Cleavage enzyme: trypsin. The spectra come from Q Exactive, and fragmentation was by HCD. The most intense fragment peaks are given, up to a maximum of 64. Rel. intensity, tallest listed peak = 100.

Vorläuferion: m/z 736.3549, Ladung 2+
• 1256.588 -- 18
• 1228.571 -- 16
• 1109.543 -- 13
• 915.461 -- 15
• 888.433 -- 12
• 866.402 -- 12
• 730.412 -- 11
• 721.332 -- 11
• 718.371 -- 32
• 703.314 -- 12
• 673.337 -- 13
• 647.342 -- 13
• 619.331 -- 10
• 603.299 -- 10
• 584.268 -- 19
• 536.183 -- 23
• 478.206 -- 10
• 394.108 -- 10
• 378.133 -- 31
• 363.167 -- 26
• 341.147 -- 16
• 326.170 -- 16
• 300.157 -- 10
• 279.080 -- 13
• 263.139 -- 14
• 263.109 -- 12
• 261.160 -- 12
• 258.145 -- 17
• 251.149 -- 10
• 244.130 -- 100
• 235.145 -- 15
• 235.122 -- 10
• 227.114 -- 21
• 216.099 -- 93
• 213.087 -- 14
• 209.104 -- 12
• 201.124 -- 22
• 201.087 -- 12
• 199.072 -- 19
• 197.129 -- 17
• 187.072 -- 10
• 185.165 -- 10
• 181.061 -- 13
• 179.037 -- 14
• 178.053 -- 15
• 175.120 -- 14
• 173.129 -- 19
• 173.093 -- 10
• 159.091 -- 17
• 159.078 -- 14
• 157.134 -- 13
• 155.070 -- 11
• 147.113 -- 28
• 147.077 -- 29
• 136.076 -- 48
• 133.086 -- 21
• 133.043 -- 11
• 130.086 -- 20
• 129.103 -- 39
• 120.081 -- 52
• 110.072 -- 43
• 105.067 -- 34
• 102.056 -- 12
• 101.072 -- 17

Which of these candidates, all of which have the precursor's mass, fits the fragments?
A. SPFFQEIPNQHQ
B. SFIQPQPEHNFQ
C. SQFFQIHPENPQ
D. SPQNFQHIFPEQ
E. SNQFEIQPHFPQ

Final answer: C, SQFFQIHPENPQ.

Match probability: 99%
Identified fragments:
101.072: imm. Q
102.056: imm. E
110.072: imm. H
120.081: imm. F
147.077: y(1)
199.072: b(2)-NH3
216.099: b(2)
244.130: y(2)
341.147: y(3)-NH3
363.167: b(3)
478.206: HPEN internal
584.268: y(5)
703.314: y(6)-H2O
721.332: y(6)
888.433: b(7)
1109.543: y(9)
1228.571: b(10)
1256.588: y(10)